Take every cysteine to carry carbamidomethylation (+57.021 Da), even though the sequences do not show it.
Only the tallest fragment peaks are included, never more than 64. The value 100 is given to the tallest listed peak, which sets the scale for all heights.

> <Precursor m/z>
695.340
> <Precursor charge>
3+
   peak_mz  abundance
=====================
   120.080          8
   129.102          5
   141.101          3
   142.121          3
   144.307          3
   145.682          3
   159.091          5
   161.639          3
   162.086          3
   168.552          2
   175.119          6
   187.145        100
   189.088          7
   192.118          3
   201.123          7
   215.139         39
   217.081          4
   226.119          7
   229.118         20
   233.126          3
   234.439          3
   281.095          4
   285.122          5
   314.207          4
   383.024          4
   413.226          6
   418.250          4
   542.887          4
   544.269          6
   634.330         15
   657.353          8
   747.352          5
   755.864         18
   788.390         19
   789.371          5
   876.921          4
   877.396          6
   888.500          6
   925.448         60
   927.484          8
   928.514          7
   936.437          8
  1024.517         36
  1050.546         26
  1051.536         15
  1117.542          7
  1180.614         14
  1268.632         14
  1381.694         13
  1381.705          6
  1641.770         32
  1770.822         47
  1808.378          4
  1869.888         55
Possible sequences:
#1 TIVEMENSGVVHMLMHTR (confidence 99%)
Modifications: none; Chemical formula: C87H146N26O27S3; Monoisotopic mass: 2083.0013 Da; Intensity explained: 72%; Backbone bonds with an ion: 14 of 17; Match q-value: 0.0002; Measured neutral mass: 2082.998 Da; Residues whose order the peaks leave open: T1-I2, G9-V10, H16-T17
Annotated peaks: y1 = 175.119, y3 = 413.226, y4 = 544.269, y5 = 657.353, y6 = 788.390, y7 = 925.448, y8 = 1024.517, y10 = 1180.614, y11^2 = 634.330, y12 = 1381.694, y13^2 = 755.864, y14 = 1641.770, y15 = 1770.822, y16 = 1869.888, b2 = 215.139, b3 = 314.207, y13-NH3^2 = 747.352, y15-NH3^2 = 877.396, a2 = 187.145, internal-VE-CO = 201.123, internal-VE = 229.118

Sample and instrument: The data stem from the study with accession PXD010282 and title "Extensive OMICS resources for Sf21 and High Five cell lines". Species listed for the study: Spodoptera frugiperda and Trichoplusia ni. Sample conditions: strain: High Five; material: cells; extract: tryptic peptides, high pH reversed-phase prefractionated; method: MaxQuant Andromeda peak list, HCD FTMS. Digestion of the proteins employed trypsin. Multiply charged fragments may be listed at their singly charged m/z, since the data were charge-deconvoluted.